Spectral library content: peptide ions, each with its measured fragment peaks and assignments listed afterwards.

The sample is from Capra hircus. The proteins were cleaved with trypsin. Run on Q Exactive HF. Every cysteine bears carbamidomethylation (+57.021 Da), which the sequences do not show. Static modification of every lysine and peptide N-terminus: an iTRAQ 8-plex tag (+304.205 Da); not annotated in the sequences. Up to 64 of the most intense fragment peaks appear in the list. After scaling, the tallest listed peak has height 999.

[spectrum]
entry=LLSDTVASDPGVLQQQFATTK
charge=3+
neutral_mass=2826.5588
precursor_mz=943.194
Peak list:
101.071 ... 306 Imm-Q
110.071 ... 226
129.102 ... 327
131.118 ... 174
136.075 ... 189
141.092 ... 157
145.100 ... 282
146.093 ... 223
147.109 ... 336
155.081 ... 735 internal PG
155.425 ... 133
160.144 ... 161
172.194 ... 173
172.366 ... 207
172.430 ... 140
175.119 ... 163
201.183 ... 605
203.185 ... 306
219.192 ... 344
221.194 ... 189
226.156 ... 313
227.420 ... 513
240.097 ... 284
242.150 ... 322 internal LQ
254.151 ... 367 internal PGV
257.125 ... 326 internal QQ
265.162 ... 155
270.110 ... 238
305.209 ... 288 whole tag
367.232 ... 210 internal PGVL
368.156 ... 176
387.167 ... 177
408.743 ... 146
418.294 ... 781 b1
451.315 ... 591 y1
495.287 ... 185 internal PGVLQ
531.376 ... 475 b2
552.362 ... 479 y2
653.411 ... 421 y3
706.438 ... 145 y4-18
724.445 ... 489 y4
733.437 ... 736 b4
816.465 ... 223 b5-18
834.484 ... 707 b5
863.982 ... 188
871.513 ... 432 y5
927.897 ... 165
933.552 ... 623 b6
982.542 ... 239 y6-17
1004.588 ... 435 b7
1091.627 ... 274 b8
1206.648 ... 999 b9
1360.763 ... 215
1446.213 ... 160
1459.736 ... 173
2885.616 ... 212
Probability correct: 99%

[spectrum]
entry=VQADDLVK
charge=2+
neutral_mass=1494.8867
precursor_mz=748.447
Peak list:
101.071 ... 50 Imm-Q
130.087 ... 43
139.087 ... 217
141.091 ... 203
141.103 ... 89
143.108 ... 109
145.101 ... 211
147.109 ... 343
149.117 ... 207
157.097 ... 89
159.104 ... 103
163.111 ... 116
165.118 ... 59
188.110 ... 39
192.158 ... 33
201.183 ... 589
203.184 ... 467
205.190 ... 374
211.108 ... 54
219.193 ... 305
221.194 ... 264
223.201 ... 177
228.134 ... 42
302.098 ... 62 internal ADD
304.225 ... 159
305.208 ... 348 whole tag
344.145 ... 41 internal DDL
376.283 ... 196 a1
404.277 ... 999 b1
412.146 ... 63
413.128 ... 103
415.181 ... 33 internal ADDL
421.304 ... 44
430.155 ... 68 internal QADD
451.314 ... 599 y1
504.338 ... 83 a2
525.230 ... 36
526.215 ... 41
532.337 ... 387 b2
543.246 ... 40
550.384 ... 171 y2
603.369 ... 117 b3
615.245 ... 36
663.468 ... 175 y3
718.401 ... 222 b4
720.428 ... 63
778.490 ... 98 y4
815.420 ... 34 b5-18
816.405 ... 36 b5-17
833.427 ... 768 b5
893.519 ... 67 y5
918.513 ... 93 a6
946.510 ... 336 b6
964.554 ... 84 y6
1017.590 ... 43
1045.580 ... 164 b7
1074.608 ... 48 y7-18
1075.593 ... 59 y7-17
1092.611 ... 75 y7
1173.686 ... 34
1191.686 ... 322
1277.703 ... 35
1331.777 ... 46
1349.772 ... 42
Probability correct: 99%

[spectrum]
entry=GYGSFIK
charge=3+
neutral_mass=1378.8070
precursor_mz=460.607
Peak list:
102.055 ... 16
103.054 ... 26
129.103 ... 52
130.086 ... 38
136.076 ... 999 Imm-Y
139.087 ... 43
141.092 ... 68
141.104 ... 25
143.107 ... 32
145.101 ... 68
147.109 ... 125
149.117 ... 50
153.108 ... 211
157.097 ... 22
159.104 ... 22
163.111 ... 19
165.119 ... 18
201.182 ... 172
203.184 ... 197
205.191 ... 88
211.109 ... 19
213.116 ... 30
215.121 ... 33
219.193 ... 133
221.195 ... 154
222.079 ... 16
223.201 ... 56
227.417 ... 18
229.118 ... 17
231.127 ... 23
233.137 ... 13
233.167 ... 39
244.641 ... 13
283.146 ... 17
305.208 ... 95
320.128 ... 16
346.218 ... 12
362.235 ... 25 b1
369.256 ... 40
374.230 ... 115
375.245 ... 15
376.252 ... 27
388.285 ... 12
392.241 ... 119
450.319 ... 26
451.314 ... 473 y1
478.289 ... 79
488.272 ... 132
489.269 ... 30
505.282 ... 40
506.284 ... 775
564.398 ... 210 y2
565.410 ... 31
617.380 ... 14
618.383 ... 21
623.350 ... 17
624.336 ... 22
641.353 ... 280 a4
668.363 ... 15
669.347 ... 342 b4
711.477 ... 30 y3
771.412 ... 26
788.426 ... 36 a5
816.415 ... 35 b5
Probability correct: 90%